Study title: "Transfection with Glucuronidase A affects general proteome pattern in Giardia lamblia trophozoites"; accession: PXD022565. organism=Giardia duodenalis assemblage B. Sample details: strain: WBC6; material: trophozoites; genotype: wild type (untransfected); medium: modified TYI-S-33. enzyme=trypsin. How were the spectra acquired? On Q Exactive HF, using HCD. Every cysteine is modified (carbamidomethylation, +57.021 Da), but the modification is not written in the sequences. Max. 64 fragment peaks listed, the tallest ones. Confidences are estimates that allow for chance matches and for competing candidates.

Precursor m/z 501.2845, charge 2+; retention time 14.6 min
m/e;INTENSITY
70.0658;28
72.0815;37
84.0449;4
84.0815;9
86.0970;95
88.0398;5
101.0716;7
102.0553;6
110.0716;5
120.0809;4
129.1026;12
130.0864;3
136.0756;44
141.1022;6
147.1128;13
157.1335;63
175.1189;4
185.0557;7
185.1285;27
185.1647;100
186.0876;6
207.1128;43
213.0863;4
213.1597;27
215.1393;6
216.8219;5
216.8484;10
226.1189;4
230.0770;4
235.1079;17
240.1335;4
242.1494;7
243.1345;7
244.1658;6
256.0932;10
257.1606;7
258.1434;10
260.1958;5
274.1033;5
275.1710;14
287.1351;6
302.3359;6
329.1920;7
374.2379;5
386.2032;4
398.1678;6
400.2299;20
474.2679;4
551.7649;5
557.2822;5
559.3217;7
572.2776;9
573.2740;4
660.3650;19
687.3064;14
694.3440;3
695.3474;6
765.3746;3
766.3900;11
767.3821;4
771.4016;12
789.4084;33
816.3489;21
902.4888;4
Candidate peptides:
- VIETGQVQK (confidence 99%)
Modified residues: none
Molecular formula: C43H76N12O15
Calculated mass: 1000.5553 Da
Precursor error: -0.9 ppm
Intensity explained: 50%
Backbone bonds with an ion: 7 of 8
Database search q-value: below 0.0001
Fragment assignments:
- 147.1128: y1 +K
- 275.1710: y2 +Q
- 374.2379: y3 +V
- 559.3217: y5 +GQ
- 660.3650: y6 +T
- 789.4084: y7 +E
- 902.4888: y8 +I
- 213.1597: b2 +VI
- 129.1026: y1-H2O
- 130.0864: y1-NH3
- 257.1606: y2-H2O
- 258.1434: y2-NH3
- 771.4016: y7-H2O
- 386.2032: y7-H2O++
- 185.1647: a2
- 186.0876: internal GQ
- 215.1393: internal IE-CO
- 243.1345: internal IE
- 287.1351: internal TGQ
- 72.0815: imm. V
- 84.0449: imm. E-H2O
- 84.0815: imm. K-NH3
- 86.0970: imm. L/I
- 101.0716: imm. Q
- 102.0553: imm. E